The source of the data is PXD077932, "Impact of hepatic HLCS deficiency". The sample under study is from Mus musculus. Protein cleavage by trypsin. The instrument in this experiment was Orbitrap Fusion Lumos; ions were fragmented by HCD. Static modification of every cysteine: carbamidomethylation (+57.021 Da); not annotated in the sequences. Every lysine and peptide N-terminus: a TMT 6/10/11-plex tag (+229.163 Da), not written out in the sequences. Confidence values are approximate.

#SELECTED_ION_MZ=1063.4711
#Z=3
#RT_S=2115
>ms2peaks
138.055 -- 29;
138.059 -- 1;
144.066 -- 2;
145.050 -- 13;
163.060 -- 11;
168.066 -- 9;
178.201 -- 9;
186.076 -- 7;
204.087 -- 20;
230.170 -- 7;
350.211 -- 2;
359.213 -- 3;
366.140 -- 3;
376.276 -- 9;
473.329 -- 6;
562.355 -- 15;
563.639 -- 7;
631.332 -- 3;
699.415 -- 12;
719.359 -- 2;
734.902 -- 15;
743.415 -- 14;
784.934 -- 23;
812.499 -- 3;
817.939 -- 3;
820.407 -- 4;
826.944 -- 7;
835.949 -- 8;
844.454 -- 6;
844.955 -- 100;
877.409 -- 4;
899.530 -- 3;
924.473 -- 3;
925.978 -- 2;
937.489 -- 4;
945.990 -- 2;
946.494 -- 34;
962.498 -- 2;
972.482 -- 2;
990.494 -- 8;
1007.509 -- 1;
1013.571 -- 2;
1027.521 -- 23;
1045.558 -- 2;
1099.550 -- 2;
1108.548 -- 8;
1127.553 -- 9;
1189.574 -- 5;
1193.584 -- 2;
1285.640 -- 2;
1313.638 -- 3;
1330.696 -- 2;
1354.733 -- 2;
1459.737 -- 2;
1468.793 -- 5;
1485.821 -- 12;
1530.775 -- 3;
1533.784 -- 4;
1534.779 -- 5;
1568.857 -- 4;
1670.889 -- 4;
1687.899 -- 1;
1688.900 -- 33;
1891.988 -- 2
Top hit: EN(+1702.58)NSIHWK 90%
Chemical formula: C125[13C]8H212N18[15N]2O68 | Mass error: -1.3 ppm | Matched intensity: 67% | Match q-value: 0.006
Interpreted peaks:
| m/z | ion |
|---|---|
| 376.276 | y1 |
| 562.355 | y2 |
| 699.415 | y3 |
| 350.211 | y3++ |
| 812.499 | y4 |
| 899.530 | y5 |
| 1013.571 | y6 |
| 359.213 | b1 |
| 924.473 | b6 |
| 138.055 | HexNAc fragment |
| 144.066 | HexNAc fragment |
| 168.066 | HexNAc-2H2O |
| 186.076 | HexNAc-H2O |
| 204.087 | HexNAc |
| 366.140 | HexHexNAc |
| 563.639 | Y1+++ |
| 631.332 | Y2+++ |
| 743.415 | Y0++ |
| 844.955 | Y1++ |
| 946.494 | Y2++ |
| 1027.521 | Y3++ |
| 1108.548 | Y4++ |
| 1189.574 | Y5++ |
| 1485.821 | Y0 |
| 1688.900 | Y1 |
| 1891.988 | Y2 |
| 230.170 | cleaved tag |